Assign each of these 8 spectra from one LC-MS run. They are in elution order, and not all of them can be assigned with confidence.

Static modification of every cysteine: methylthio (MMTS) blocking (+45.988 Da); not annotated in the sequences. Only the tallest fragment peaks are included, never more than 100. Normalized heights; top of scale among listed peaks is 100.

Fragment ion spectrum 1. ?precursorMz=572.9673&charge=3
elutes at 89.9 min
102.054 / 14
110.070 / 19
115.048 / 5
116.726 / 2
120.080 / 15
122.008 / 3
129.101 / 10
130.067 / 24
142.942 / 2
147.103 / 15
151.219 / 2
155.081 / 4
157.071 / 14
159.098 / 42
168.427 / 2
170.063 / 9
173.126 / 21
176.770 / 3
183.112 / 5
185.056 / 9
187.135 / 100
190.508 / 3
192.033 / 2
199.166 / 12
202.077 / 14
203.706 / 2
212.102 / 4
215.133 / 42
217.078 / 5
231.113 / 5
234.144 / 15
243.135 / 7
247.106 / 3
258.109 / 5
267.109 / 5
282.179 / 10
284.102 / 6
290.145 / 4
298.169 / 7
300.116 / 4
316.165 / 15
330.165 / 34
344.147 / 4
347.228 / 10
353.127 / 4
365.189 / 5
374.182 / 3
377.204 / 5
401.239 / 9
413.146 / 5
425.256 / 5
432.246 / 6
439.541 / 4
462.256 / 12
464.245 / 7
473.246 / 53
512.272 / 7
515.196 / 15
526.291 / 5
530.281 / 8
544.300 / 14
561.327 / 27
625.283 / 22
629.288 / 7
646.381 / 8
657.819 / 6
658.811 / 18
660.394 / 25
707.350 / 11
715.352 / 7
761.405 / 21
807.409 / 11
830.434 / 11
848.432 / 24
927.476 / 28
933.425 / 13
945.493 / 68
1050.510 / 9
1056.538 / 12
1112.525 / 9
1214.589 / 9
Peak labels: 432.246 is y4 | 646.381 is y6 +TI | 761.405 is y7 +D | 848.432 is y8 +S | 945.493 is y9 +P | 473.246 is y9^2 | 544.300 is b5 | 129.101 is y1-H2O | 830.434 is y8-H2O | 927.476 is y9-H2O | 464.245 is y9-H2O^2 | 1056.538 is y10-H2O | 526.291 is b5-H2O | 330.165 is int TLD | 344.147 is int DVE | 102.054 is imm E
Call: TITLDVEPSDTIDAVK, probable, 90%
Chemical formula: C74H125N17O29
Calculated monoisotopic mass: 1715.8829 Da
Bonds covered: 6 of 15
Precursor neutral mass: 1715.880 Da

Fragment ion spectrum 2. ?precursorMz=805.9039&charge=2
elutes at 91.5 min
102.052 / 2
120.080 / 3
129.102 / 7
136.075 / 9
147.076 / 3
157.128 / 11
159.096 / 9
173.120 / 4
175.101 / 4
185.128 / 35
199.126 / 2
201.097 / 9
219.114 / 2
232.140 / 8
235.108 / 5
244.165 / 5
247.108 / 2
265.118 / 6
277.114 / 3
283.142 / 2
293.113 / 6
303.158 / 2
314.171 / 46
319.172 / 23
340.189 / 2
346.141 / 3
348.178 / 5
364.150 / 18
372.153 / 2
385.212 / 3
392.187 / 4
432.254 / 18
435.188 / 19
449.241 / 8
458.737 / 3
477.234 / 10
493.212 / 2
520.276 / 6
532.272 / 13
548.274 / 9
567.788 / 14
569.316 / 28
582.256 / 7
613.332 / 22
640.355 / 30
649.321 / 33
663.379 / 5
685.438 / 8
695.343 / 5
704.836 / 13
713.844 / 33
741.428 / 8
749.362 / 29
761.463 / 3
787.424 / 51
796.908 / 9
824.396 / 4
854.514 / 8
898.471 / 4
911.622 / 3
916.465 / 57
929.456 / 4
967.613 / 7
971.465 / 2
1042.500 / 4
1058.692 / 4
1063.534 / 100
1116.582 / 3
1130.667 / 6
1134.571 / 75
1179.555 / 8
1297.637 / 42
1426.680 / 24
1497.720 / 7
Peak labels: 232.140 is y2 +GR | 319.172 is y3 +S | 432.254 is y4 +L | 569.316 is y5 +H | 640.355 is y6 +A | 787.424 is y7 +F | 916.465 is y8 +E | 458.737 is y8^2 | 1063.534 is y9 +F | 532.272 is y9^2 | 1134.571 is y10 +A | 567.788 is y10^2 | 1297.637 is y11 +Y | 649.321 is y11^2 | 1426.680 is y12 +E | 713.844 is y12^2 | 1497.720 is y13 +A | 749.362 is y13^2 | 185.128 is b2 +IA | 314.171 is b3 +E | 477.234 is b4 +Y | 548.274 is b5 +A | 695.343 is b6 +F | 824.396 is b7 +E | 971.465 is b8 +F | 1042.500 is b9 +A | 1179.555 is b10 +H | 385.212 is y7-H2O^2 | 704.836 is y12-H2O^2 | 449.241 is a4 | 520.276 is a5 | 796.908 is p-H2O^2 | 219.114 is int AF | 235.108 is int YA | 265.118 is int EY-CO | 293.113 is int EY | 346.141 is int AEY-H2O | 364.150 is int AEY | 435.188 is int AEYA | 120.080 is imm F | 136.075 is imm Y
Call: IAEYAFEFAHLSGR, favoured, 65%; else LAEYAFEFAHLSGR, outside chance, 35%
Precursor neutral mass: 1609.793 Da

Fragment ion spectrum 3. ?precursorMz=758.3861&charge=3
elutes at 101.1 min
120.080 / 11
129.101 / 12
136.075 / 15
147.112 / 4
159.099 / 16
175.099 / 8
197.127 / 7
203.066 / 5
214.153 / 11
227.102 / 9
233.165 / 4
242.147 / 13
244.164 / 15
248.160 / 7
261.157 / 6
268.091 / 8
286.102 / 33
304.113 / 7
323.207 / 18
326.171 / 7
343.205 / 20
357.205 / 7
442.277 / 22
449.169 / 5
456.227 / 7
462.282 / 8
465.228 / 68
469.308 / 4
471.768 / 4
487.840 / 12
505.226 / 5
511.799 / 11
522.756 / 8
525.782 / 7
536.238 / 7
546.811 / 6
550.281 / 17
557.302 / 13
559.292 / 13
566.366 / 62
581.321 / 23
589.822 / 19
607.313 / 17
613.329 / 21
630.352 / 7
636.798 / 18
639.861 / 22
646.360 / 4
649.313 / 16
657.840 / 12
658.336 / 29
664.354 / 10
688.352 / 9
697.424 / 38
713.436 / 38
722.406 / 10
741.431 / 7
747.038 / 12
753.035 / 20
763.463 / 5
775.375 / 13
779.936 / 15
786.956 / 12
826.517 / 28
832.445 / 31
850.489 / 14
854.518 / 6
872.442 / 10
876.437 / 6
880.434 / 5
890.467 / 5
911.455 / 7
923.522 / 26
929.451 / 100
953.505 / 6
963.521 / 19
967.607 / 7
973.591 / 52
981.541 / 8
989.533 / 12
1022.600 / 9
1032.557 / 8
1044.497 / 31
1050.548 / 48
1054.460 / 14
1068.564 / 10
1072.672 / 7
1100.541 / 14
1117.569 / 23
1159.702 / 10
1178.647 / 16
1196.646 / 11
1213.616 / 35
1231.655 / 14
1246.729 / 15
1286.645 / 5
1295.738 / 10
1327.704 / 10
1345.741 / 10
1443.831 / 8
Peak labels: 343.205 is y3 +PAR | 442.277 is y4 +V | 557.302 is y5 +D | 688.352 is y6 +M | 775.375 is y7 +S | 929.451 is y9 +PG | 465.228 is y9^2 | 242.147 is b2 +QI | 646.360 is b5 +FKE | 832.445 is b6 +W | 1117.569 is b9 +GVE | 559.292 is b9^2 | 911.455 is y9-H2O | 456.227 is y9-H2O^2 | 872.442 is b7-NH3 | 1100.541 is b9-NH3 | 550.281 is b9-H2O^2 | 1213.616 is b10-NH3 | 607.313 is b10-NH3^2 | 214.153 is a2 | 120.080 is imm F
Call: QIFKEWGVEINPGSMDVPAR, secure, 99%
Chemical formula: C102H157N27O30S
Calculated monoisotopic mass: 2272.1310 Da
Bonds covered: 10 of 19
Precursor neutral mass: 2272.136 Da

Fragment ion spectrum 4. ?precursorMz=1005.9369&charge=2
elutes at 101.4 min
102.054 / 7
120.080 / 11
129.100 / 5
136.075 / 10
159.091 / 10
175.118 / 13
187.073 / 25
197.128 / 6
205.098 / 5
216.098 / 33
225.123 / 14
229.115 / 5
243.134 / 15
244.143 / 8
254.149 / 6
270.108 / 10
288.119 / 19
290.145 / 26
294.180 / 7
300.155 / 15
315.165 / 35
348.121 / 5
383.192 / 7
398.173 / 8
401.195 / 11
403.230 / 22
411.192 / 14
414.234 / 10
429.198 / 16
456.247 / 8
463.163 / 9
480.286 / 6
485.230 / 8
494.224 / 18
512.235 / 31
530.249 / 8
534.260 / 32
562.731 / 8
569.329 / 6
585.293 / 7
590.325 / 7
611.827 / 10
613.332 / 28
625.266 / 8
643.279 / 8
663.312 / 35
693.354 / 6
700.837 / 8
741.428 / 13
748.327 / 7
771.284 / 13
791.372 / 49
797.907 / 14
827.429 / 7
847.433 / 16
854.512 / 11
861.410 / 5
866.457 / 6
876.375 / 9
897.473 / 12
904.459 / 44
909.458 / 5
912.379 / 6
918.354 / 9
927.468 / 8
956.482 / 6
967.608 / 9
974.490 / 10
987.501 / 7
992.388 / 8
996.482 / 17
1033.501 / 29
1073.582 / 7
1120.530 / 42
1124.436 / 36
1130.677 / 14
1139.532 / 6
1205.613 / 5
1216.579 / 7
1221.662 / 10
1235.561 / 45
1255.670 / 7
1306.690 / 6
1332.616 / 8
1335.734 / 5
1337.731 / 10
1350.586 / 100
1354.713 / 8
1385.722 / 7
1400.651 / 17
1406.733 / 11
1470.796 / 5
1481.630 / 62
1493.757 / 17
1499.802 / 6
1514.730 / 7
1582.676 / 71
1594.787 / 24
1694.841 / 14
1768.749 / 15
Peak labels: 175.118 is y1 +R | 290.145 is y2 +D | 403.230 is y3 +I | 663.312 is y5 +EM | 791.372 is y6 +Q | 904.459 is y7 +L | 1033.501 is y8 +E | 1120.530 is y9 +S | 1235.561 is y10 +D | 1350.586 is y11 +D | 1481.630 is y12 +M | 1582.676 is y13 +T | 1768.749 is y15 +GE | 243.134 is b2 +EL | 300.155 is b3 +G | 429.198 is b4 +E | 530.249 is b5 +T | 225.123 is b2-H2O | 411.192 is b4-H2O | 512.235 is b5-H2O | 643.279 is b6-H2O | 102.054 is a1 | 187.073 is int GE | 270.108 is int GET-H2O | 288.119 is int GET | 348.121 is int TMD
Call: ELGETMDDSELQEMIDR, secure, 99%
Chemical formula: C80H131N21O35S2
Calculated monoisotopic mass: 2009.8558 Da
Bonds covered: 14 of 16
Precursor neutral mass: 2009.859 Da

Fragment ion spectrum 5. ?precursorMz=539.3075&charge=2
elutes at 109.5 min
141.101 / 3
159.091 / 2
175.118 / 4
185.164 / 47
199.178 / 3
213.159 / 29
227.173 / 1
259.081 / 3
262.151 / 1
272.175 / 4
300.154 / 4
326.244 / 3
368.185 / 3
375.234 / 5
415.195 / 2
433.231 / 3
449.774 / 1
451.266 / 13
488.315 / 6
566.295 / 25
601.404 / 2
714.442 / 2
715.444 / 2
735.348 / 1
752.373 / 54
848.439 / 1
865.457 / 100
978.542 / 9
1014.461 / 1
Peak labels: 175.118 is y1 +R | 451.266 is y3 +YL | 566.295 is y4 +D | 752.373 is y5 +W | 865.457 is y6 +L | 433.231 is y6^2 | 978.542 is y7 +I | 213.159 is b2 +VI | 326.244 is b3 +L | 735.348 is y5-NH3 | 185.164 is a2 | 415.195 is int LWD | 159.091 is imm W
Call: VILWDYLR, secure, 99%
Chemical formula: C53H80N12O12
Calculated monoisotopic mass: 1076.6019 Da
Bonds covered: 6 of 7
Precursor neutral mass: 1076.600 Da

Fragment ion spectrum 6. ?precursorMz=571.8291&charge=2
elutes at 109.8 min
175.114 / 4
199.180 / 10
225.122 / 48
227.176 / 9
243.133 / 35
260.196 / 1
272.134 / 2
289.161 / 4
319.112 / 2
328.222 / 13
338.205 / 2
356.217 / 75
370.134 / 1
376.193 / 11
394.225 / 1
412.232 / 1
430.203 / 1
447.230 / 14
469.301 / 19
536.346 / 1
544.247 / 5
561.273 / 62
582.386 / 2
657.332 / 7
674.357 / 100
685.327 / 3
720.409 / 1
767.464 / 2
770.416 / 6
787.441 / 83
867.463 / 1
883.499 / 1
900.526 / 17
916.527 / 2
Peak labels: 289.161 is y2 +NR | 376.193 is y3 +S | 447.230 is y4 +A | 561.273 is y5 +N | 674.357 is y6 +L | 787.441 is y7 +L | 394.225 is y7^2 | 900.526 is y8 +L | 243.133 is b2 +[Acetyl]-SL | 356.217 is b3 +L | 469.301 is b4 +L | 582.386 is b5 +L | 767.464 is b7 +NA | 272.134 is y2-NH3 | 430.203 is y4-NH3 | 544.247 is y5-NH3 | 657.332 is y6-NH3 | 770.416 is y7-NH3 | 883.499 is y8-NH3 | 225.122 is b2-H2O | 338.205 is b3-H2O | 328.222 is a3 | 199.180 is int LL-CO | 227.176 is int LL
Call: [Acetyl]-SLLLLNASNR, uncertain, 50%; else [Acetyl]-SLLILNASNR, uncertain, 50%
Precursor neutral mass: 1141.644 Da

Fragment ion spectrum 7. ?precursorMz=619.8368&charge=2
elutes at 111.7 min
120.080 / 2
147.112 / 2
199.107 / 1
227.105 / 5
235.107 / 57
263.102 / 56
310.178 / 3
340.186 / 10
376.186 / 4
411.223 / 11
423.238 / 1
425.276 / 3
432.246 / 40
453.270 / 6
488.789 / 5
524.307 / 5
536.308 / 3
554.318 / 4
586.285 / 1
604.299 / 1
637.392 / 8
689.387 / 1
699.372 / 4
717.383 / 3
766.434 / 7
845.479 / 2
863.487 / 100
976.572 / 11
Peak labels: 147.112 is y1 +K | 310.178 is y2 +Y | 411.223 is y3 +T | 524.307 is y4 +I | 637.392 is y5 +L | 766.434 is y6 +E | 863.487 is y7 +P | 432.246 is y7^2 | 976.572 is y8 +L | 488.789 is y8^2 | 263.102 is b2 +DF | 376.186 is b3 +L | 845.479 is y7-H2O | 423.238 is y7-H2O^2 | 235.107 is a2 | 199.107 is int PE-CO | 227.105 is int PE | 340.186 is int LPE | 453.270 is int LPEL | 554.318 is int PELIT | 717.383 is int PELITY | 120.080 is imm F
Call: DFLPELITYK, secure, 99%
Chemical formula: C60H91N11O17
Calculated monoisotopic mass: 1237.6594 Da
Bonds covered: 8 of 9
Precursor neutral mass: 1237.659 Da

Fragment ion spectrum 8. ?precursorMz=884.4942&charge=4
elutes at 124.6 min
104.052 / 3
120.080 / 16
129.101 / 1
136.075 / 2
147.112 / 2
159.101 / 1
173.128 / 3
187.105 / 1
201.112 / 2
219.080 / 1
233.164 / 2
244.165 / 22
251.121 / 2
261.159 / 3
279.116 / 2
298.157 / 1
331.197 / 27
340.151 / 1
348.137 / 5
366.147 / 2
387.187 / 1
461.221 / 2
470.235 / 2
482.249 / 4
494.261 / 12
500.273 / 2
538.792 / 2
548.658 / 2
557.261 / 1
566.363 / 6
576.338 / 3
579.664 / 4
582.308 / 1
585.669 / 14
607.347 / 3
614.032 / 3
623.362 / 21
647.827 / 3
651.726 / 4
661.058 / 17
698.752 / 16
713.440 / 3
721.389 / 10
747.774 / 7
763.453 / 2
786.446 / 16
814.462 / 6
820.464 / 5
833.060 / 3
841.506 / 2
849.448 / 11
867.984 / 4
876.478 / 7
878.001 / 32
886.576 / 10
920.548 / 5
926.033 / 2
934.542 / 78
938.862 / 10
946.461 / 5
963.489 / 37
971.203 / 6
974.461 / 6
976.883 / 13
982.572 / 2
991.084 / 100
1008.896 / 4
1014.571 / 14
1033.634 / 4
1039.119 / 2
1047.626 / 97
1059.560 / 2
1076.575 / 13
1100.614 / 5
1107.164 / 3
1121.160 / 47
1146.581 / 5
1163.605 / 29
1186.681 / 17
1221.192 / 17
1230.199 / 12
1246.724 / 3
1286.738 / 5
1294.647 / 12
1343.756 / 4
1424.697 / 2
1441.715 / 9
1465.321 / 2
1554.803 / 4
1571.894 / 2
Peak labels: 147.112 is y1 +K | 244.165 is y2 +P | 331.197 is y3 +S | 494.261 is y4 +Y | 607.347 is y5 +I | 721.389 is y6 +N | 849.448 is y7 +Q | 963.489 is y8 +N | 482.249 is y8^2 | 1076.575 is y9 +L | 538.792 is y9^2 | 1163.605 is y10 +S | 582.308 is y10^2 | 1294.647 is y11 +M | 647.827 is y11^2 | 1441.715 is y12 +F | 1554.803 is y13 +L | 187.105 is b2 +VS | 387.187 is b4 +EA | 500.273 is b5 +L | 763.453 is b13^2 | 878.001 is b15^2 +TQ | 585.669 is b15^3 | 934.542 is b16^2 +L | 623.362 is b16^3 | 991.084 is b17^2 +I | 661.058 is b17^3 | 1047.626 is b18^2 +L | 698.752 is b18^3 | 1121.160 is b19^2 +F | 747.774 is b19^3 | 1186.681 is b20^2 +M | 1230.199 is b21^2 +S | 820.464 is b21^3 | 1286.738 is b22^2 +L | 1343.756 is b23^2 +N | 938.862 is b24^3 +Q | 976.883 is b25^3 +N | 1014.571 is b26^3 +I | 129.101 is y1-H2O | 946.461 is y8-NH3 | 1146.581 is y10-NH3 | 1424.697 is y12-NH3 | 926.033 is b16-NH3^2 | 982.572 is b17-NH3^2 | 1039.119 is b18-NH3^2 | 1221.192 is b21-H2O^2 | 219.080 is int MS | 233.164 is int LF-CO | 251.121 is int FM-CO | 261.159 is int LF | 279.116 is int FM | 348.137 is int FMS-H2O | 366.147 is int FMS | 470.235 is int LNQN | 104.052 is imm M | 120.080 is imm F | 136.075 is imm Y
Call: VSEALKKFRPQLQTQLILFMSLNQNIYSPK, secure, 99%
Chemical formula: C162H264N42O44S
Calculated monoisotopic mass: 3533.9432 Da
Bonds covered: 19 of 29
Precursor neutral mass: 3533.948 Da

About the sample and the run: Derived from Paramecium triaurelia. Sample details: strain: 51; material: whole cells; time: about 1.5 h before onset of autogamy; extract: anti-FLAG immunoprecipitation. The enzyme used for digestion was trypsin. Measurements were performed with LTQ Orbitrap Elite as the instrument.